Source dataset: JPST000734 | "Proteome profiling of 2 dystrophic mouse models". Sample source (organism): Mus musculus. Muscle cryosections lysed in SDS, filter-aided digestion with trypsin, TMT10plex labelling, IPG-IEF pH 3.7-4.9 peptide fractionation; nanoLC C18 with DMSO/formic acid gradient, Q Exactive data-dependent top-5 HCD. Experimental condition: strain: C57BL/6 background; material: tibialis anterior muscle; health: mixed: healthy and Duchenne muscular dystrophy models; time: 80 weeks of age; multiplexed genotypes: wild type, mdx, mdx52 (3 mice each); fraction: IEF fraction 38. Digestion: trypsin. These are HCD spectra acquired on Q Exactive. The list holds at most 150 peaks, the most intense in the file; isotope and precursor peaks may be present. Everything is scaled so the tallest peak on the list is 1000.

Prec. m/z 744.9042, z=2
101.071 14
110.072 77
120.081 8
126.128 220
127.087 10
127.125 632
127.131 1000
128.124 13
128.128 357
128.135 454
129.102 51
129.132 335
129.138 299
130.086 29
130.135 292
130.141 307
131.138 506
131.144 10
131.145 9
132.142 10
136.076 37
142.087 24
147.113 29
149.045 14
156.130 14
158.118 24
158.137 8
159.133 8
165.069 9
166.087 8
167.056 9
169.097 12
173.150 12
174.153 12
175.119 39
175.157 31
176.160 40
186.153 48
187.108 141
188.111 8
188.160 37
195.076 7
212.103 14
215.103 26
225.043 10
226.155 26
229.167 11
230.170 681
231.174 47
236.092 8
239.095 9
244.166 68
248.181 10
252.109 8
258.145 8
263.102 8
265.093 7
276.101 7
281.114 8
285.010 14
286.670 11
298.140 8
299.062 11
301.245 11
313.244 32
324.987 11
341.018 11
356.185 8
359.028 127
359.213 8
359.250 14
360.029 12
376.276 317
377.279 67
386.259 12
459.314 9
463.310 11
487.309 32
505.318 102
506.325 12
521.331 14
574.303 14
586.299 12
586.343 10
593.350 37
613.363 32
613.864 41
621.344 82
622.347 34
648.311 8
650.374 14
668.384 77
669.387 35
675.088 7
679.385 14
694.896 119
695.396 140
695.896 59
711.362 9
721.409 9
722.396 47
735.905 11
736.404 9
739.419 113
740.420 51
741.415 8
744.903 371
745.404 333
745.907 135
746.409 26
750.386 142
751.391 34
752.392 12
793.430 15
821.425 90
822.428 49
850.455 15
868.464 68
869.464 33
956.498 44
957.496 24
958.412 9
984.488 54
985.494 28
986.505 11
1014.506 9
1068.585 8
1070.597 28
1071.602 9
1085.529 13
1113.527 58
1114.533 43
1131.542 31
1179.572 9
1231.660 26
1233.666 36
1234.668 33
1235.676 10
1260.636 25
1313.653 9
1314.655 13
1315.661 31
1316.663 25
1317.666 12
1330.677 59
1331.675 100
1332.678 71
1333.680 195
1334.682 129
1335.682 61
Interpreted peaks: reporter at 126.128, reporter at 127.125, reporter at 127.131, reporter at 128.124, reporter at 128.128, reporter at 128.135, reporter at 129.132, reporter at 129.138, reporter at 130.135, reporter at 130.141, reporter at 131.138, reporter at 131.144, reporter at 131.145, reporter iso1 at 132.142, Imm-Y at 136.076, whole tag at 230.170, whole tag iso1 at 231.174, y1-NH3 at 359.250, y1 at 376.276, y1 iso1 at 377.279, y2-H2O at 487.309, y2 at 505.318, y2 iso1 at 506.325, a2 at 593.350, b2 at 621.344, b2 iso1 at 622.347, y3-H2O at 650.374, y3 at 668.384, y3 iso1 at 669.387, y4-H2O at 721.409, a3 at 722.396, y4 at 739.419, y4 iso1 at 740.420, parent++ at 744.903, parent++ iso1 at 745.404, parent++ iso2 at 745.907, parent++ iso3 at 746.409, b3 at 750.386, b3 iso1 at 751.391, b3 iso2 at 752.392, a4 at 793.430, b4 at 821.425, b4 iso1 at 822.428, y5-H2O at 850.455, y5 at 868.464, y5 iso1 at 869.464, a5 at 956.498, a5 iso1 at 957.496, b5 at 984.488, b5 iso1 at 985.494, b5 iso2 at 986.505, a6 at 1085.529, b6 at 1113.527, b6 iso1 at 1114.533
Possible sequences:
1. [+229.1629]-YK[+100.0160]EAYEK[+229.1629] | probable
Mods: a TMT 6/10/11-plex tag on the N-terminus, succinylation on K2 and a TMT 6/10/11-plex tag on K7
Matched intensity: 74%
Bonds covered: 5 of 6
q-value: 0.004
Protein match: Nebulin (Neb, A0A571BF58)
Taxon: Mus musculus
Precursor neutral mass: 1487.794 Da